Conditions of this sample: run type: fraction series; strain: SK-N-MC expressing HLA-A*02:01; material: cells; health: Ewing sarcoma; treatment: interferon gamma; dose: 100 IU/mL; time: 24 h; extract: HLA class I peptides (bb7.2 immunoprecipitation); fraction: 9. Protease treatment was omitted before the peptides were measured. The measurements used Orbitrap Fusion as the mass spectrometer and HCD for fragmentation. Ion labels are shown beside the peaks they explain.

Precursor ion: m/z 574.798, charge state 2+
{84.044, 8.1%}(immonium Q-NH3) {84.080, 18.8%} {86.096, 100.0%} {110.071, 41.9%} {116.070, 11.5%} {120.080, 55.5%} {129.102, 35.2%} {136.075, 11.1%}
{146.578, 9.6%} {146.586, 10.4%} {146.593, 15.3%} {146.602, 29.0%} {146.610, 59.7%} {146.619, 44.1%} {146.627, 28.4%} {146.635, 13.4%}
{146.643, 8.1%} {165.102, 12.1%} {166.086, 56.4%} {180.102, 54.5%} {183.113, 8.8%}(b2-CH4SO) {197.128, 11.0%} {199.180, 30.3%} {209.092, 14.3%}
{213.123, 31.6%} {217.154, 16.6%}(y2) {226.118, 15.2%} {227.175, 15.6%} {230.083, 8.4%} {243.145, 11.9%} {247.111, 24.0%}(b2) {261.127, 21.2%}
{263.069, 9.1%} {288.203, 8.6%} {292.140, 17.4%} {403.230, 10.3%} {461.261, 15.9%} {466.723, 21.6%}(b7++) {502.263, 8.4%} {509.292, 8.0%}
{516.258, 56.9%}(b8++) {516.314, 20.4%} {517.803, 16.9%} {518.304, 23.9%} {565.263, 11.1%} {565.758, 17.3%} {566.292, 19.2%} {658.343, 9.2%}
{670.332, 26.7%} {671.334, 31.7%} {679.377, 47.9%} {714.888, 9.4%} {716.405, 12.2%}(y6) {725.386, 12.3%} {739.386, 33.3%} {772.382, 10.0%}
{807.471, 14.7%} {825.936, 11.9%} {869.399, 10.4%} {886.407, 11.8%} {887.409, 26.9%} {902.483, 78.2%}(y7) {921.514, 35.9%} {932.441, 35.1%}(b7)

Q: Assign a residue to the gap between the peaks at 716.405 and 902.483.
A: gap=186.078; residue=tryptophan (W); residue mass=186.079

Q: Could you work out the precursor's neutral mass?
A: 1147.581 Da, obtained as 2 × (m/z − 1.00728).

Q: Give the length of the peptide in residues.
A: Residues: 9.

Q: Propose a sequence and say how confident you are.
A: VM[+15.9949]WNRTQVV
Assignment confidence: very high, 99%